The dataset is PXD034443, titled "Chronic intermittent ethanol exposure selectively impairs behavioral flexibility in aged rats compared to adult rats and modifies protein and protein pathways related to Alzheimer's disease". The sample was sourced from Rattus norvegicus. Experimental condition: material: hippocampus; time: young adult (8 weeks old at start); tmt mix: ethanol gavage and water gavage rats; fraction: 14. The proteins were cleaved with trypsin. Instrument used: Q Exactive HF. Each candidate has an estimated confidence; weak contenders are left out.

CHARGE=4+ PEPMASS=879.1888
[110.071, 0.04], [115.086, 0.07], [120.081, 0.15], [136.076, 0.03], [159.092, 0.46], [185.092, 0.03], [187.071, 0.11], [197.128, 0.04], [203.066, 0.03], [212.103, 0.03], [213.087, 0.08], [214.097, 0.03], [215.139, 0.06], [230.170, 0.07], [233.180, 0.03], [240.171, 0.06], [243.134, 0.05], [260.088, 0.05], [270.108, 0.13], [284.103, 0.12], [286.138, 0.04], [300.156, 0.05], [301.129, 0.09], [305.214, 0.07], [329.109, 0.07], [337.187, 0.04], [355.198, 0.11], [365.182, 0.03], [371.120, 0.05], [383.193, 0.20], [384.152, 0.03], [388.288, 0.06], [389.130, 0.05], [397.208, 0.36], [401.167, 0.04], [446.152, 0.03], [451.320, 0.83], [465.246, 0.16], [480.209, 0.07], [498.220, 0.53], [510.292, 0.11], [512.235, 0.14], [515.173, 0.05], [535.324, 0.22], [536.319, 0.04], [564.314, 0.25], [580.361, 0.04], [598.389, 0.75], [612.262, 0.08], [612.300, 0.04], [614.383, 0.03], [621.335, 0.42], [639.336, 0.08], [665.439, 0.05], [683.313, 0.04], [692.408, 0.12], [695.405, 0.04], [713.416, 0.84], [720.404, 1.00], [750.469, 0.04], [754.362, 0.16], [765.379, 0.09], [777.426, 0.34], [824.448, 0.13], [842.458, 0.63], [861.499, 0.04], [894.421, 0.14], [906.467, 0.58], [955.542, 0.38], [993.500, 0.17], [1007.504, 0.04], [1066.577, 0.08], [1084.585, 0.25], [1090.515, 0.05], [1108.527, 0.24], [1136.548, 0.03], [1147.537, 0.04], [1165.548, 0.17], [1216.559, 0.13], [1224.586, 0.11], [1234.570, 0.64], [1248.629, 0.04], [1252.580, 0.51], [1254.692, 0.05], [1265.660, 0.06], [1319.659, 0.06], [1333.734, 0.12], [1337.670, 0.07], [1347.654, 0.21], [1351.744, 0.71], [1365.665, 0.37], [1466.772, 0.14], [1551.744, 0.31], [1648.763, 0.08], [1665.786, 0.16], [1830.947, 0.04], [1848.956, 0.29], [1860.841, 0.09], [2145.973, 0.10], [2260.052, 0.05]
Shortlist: {"(+304.21)-C(+57.02)VGVGESDGSIWNPDGIDPK(+42.01)ELEDFK(+304.21)": "90%"}
Formula: C142[13C]14H239N33[15N]4O52S
Intensity explained: 87%
Cleavages seen: 22 of 25
Protein: Glutamate dehydrogenase 1, mitochondrial (Glud1, P10860)
Organism: Rattus norvegicus
Observed mass: 3512.726 Da
Residues whose order the peaks leave open: P14-I17
Fragment assignments:
120.08 imm(F)
159.09 imm(W)
185.09 int. PD-CO
187.07 int. GE
203.07 int. SD
212.10 int. NP
213.09 int. PD
215.14 int. EL-CO
243.13 int. EL
260.09 int. SDG
270.11 int. PDG
286.14 int. VGE
300.16 int. K(+42.01)E
301.13 int. WN
305.21 cleaved tag
383.19 int. DPK(+42.01)
384.15 int. NPDG
389.13 int. GESD
397.21 int. PK(+42.01)E
401.17 int. DGID
451.32 y1
465.25 b1
498.22 int. PDGID
510.29 int. PK(+42.01)EL
512.24 int. DPK(+42.01)E
536.32 a2
564.31 b2
598.39 y2
621.34 b3
639.34 int. PK(+42.01)ELE
692.41 a4
695.41 y3-H2O
713.42 y3
720.40 b4
754.36 int. PK(+42.01)ELED
777.43 b5
824.45 y4-H2O
842.46 y4
906.47 b6
955.54 y5
993.50 b7
1066.58 y6-H2O
1084.59 y6
1090.52 b8-H2O
1108.53 b8
1147.54 b9-H2O
1165.55 b9
1224.59 a10
1234.57 b10-H2O
1252.58 b10
1254.69 y7
1333.73 y8-H2O
1337.67 a11
1347.65 b11-H2O
1351.74 y8
1365.67 b11
1466.77 y9
1551.74 b12
1648.76 b13-NH3
1665.79 b13
1830.95 y13-H2O
1848.96 y13
1860.84 b15-NH3
2145.97 b18-NH3
2260.05 b19